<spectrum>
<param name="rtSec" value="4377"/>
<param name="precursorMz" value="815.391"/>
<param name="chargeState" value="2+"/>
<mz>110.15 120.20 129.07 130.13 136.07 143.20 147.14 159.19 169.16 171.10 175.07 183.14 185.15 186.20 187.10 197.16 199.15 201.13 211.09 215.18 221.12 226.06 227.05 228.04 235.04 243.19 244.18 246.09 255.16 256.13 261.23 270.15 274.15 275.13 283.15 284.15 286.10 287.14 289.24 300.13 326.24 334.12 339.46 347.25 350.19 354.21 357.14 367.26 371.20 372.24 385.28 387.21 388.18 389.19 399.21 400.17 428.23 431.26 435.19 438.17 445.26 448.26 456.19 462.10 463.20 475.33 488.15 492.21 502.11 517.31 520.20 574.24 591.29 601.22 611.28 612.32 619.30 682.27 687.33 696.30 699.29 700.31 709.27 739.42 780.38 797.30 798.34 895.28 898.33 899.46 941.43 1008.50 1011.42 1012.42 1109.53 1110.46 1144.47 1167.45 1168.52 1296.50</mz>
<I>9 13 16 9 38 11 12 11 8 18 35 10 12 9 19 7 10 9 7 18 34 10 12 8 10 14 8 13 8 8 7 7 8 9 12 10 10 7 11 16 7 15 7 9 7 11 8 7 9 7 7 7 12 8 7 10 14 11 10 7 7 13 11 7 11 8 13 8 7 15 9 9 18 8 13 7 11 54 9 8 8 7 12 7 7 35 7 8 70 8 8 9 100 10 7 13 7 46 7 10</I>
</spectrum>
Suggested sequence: YGLEGVLTDAYTGDR - 99%
Elemental formula: C71H108N18O26
Theoretical neutral mass: 1628.7682 Da
Explained intensity: 44%
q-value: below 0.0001
Observed mass: 1628.767 Da
Peak identities:
175.07,y1
347.25,y3
448.26,y4
611.28,y5
682.27,y6
797.30,y7
399.21,y7^2
898.33,y8
1011.42,y9
1110.46,y10
1167.45,y11
1296.50,y12
221.12,b2
334.12,b3
463.20,b4
520.20,b5
619.30,b6
696.30,y13-18^2
445.26,b4-18
502.11,b5-18
601.22,b6-18
435.19,a4
492.21,a5
591.29,a6
798.34,y7 iso1
899.46,y8 iso1
1012.42,y9 iso1
1168.52,y11 iso1

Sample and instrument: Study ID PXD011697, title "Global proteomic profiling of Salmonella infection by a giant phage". Source species: Salmonella phage SPN3US. Sample conditions: material: cells; medium: M9CA medium with glucose. Digestion enzyme: trypsin. MS/MS acquired on Orbitrap Fusion Lumos. The fragment scans are low resolution (about ±0.5 m/z).